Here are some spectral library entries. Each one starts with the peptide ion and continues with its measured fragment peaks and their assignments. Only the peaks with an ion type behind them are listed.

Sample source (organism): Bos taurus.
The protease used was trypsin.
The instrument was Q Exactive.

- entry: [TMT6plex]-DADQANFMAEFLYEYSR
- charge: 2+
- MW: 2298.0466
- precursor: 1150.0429
230.170 = 100.00 cleaved tag
531.262 = 71.56 b3
120.081 = 52.28 imm(F)
345.197 = 39.48 b1
136.076 = 36.05 imm(Y)
175.119 = 31.68 y1
844.400 = 24.06 b6
659.321 = 23.11 b4
425.216 = 19.32 y3
991.467 = 18.57 b7
1768.792 = 18.48 y14
1141.037 = 14.61 prec-H2O^2+
1122.531 = 14.45 b8
730.360 = 14.06 b5
416.233 = 13.90 b2
388.240 = 13.12 a2
1322.585 = 13.03 b10
245.125 = 12.81 y2-NH3
977.468 = 12.37 y7
1177.558 = 11.81 y9
830.406 = 10.46 y6
112.087 = 10.42 imm(R-NH3)
1569.692 = 10.16 y12
262.151 = 9.48 y2
1308.616 = 9.32 y10
1640.743 = 9.20 y13
1193.539 = 9.12 b9
Conf.: 0.90

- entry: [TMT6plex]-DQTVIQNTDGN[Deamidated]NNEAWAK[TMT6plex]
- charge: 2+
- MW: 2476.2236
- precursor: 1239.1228
673.372 = 100.00 b4
230.170 = 83.17 cleaved tag
574.302 = 71.11 b3
376.276 = 67.09 y1
786.455 = 66.21 b5
447.313 = 64.70 y2
1061.560 = 58.67 y7
345.197 = 58.25 b1
633.392 = 44.68 y3
1233.608 = 40.87 y9
1230.615 = 36.01 prec-NH3^2+
1244.634 = 35.80 b9
914.515 = 33.63 b6
473.253 = 30.95 b2
645.377 = 30.86 a4
704.429 = 30.40 y4
1416.682 = 22.24 b11
546.308 = 19.28 a3
1028.556 = 18.69 b7
947.519 = 13.18 y6
655.362 = 12.90 b4-H2O
1563.734 = 12.78 y12
1691.784 = 10.90 y13
445.258 = 10.57 a2
833.472 = 10.13 y5
1449.682 = 9.55 y11
1176.587 = 8.77 y8
556.292 = 8.42 b3-H2O
758.464 = 8.39 a5
1804.862 = 8.26 y14
1348.628 = 8.01 y10
1129.612 = 7.51 b8
159.091 = 7.29 imm(W)
1044.524 = 6.91 y7-NH3
1227.611 = 6.18 b9-NH3
1844.845 = 5.76 b15
1301.656 = 5.61 b10
886.516 = 5.18 a6
Conf.: 0.99

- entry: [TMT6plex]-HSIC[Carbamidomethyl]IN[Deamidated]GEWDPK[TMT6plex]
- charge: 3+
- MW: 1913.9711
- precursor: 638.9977
473.328 = 100.00 y2
230.170 = 35.64 cleaved tag
159.091 = 29.96 imm(W)
376.275 = 24.39 y1
727.374 = 17.29 b4
454.261 = 15.75 b2
133.043 = 15.58 imm(C(cam))
567.344 = 15.49 b3
364.191 = 14.44 b4^2+
237.168 = 14.42 y2^2+
367.229 = 13.66 b1
588.354 = 8.72 y3
110.071 = 8.37 imm(H)
102.055 = 6.20 imm(E)
840.458 = 6.19 b5
302.100 = 6.11 int N[Deamidated]GE
1141.548 = 5.00 b8
774.433 = 3.89 y4
699.381 = 3.86 a4
549.337 = 3.78 b3-H2O
955.486 = 3.57 b6
539.350 = 3.54 a3
1012.508 = 3.47 b7
173.055 = 3.17 int N[Deamidated]G
812.469 = 3.14 a5
145.061 = 3.09 int N[Deamidated]G-CO
1075.529 = 3.00 y7
436.252 = 2.99 b2-H2O
339.234 = 2.60 a1
Conf.: 0.99